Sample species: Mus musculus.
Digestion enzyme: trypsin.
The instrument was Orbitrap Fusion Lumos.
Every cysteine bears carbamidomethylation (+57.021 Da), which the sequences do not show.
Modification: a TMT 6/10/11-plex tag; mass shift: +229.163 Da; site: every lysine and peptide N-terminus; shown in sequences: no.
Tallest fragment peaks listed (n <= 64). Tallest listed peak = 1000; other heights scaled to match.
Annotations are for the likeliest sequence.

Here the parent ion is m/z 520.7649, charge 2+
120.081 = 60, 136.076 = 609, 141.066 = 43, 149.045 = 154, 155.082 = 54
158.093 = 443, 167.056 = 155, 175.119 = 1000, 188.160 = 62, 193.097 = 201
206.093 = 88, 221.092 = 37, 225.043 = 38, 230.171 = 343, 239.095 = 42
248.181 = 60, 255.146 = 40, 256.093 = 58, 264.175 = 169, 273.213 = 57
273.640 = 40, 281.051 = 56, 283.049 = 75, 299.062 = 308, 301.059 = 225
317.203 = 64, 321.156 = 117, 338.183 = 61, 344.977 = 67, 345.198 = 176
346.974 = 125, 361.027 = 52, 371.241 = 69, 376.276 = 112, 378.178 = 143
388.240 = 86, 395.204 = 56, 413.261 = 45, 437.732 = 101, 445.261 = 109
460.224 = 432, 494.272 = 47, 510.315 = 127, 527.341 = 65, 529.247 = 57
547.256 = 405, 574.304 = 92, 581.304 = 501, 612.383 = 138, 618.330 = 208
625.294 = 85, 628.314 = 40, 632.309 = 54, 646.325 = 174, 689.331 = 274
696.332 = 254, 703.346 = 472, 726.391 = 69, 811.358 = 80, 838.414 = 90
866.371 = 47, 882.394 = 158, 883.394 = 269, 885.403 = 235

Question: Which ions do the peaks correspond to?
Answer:
imm(Y): 136.076
y1-NH3: 158.093
y1: 175.119
int. GY-CO: 193.097
int. GY: 221.092
whole tag: 230.171
a1: 317.203
y2-NH3: 321.156
y2: 338.183
b1: 345.198
y3-NH3: 378.178
y3: 395.204
b2: 460.224
y4: 494.272
b3-H2O: 529.247
b3: 547.256
y5: 581.304
a4: 618.330
b4-H2O: 628.314
b4: 646.325
y6: 696.332
b5: 703.346

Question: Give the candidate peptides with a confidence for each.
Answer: DDSVGYR - 0.99

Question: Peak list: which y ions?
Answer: y1, y2, y3, y4, y5 and y6.